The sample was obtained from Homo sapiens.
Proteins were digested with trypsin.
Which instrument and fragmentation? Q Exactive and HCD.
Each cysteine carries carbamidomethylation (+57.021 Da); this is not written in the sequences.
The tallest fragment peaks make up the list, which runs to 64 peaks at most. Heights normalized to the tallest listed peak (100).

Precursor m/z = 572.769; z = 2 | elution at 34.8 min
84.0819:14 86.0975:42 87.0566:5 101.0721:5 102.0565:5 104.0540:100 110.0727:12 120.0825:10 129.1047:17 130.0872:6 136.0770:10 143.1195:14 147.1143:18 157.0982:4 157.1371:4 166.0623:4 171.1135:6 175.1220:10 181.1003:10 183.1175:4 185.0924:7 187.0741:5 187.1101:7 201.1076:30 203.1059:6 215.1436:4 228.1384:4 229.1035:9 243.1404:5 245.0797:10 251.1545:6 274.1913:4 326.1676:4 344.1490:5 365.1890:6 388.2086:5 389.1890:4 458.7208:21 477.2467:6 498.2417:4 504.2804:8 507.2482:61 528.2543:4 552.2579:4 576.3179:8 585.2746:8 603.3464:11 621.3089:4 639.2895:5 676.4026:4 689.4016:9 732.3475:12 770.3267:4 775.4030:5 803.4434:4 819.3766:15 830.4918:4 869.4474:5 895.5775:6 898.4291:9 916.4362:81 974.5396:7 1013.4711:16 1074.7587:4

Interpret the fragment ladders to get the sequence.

The precursor at m/z 572.769, charge 2+, has a neutral mass of 1143.523 Da.

y series read C-terminus first; origin at water plus a proton (19.018):
y1 147.1143: +128.0965 = K
y3 365.1890: +218.0747 = a gap that may be A + M(+15.99), or M + S (this step gives no order)
y4 528.2543: +163.0653 = Y
y5 585.2746: +57.0203 = G
y6 732.3475: +147.0729 = F
y7 819.3766: +87.0291 = S
y8 916.4362: +97.0596 = P
Step from the last y ion to MH+: 228.09 = a gap that may be D + L/I, or E + V, or M + P, or N + N (this step gives no order)

Together the steps give {228.09}PSFGY{218.0747}K, with each open stretch written as its mass.

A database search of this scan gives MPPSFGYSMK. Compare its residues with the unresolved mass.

- MP: calculated 228.093, observed 228.09
- SM: calculated 218.073, observed 218.0747
Total: 1143.509 Da calculated, 1143.523 Da from the precursor.

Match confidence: 99%
Peak identities: 104.0540 Imm-M; 916.4362 y8; 507.2482 y9(2+); 201.1076 a2; 458.7208 y8(2+); 147.1143 y1; 129.1047 y1-H2O; 819.3766 y7; 84.0819 Imm-K-NH3; 732.3475 y6; 136.0770 Imm-Y; 120.0825 Imm-F; 229.1035 b2; 898.4291 y8-H2O; 585.2746 y5; 185.0924 internal PS; 365.1890 y3; 130.0872 y1-NH3; 528.2543 y4; 157.0982 internal PS-CO; 498.2417 y9-H2O(2+); 389.1890 internal PSFG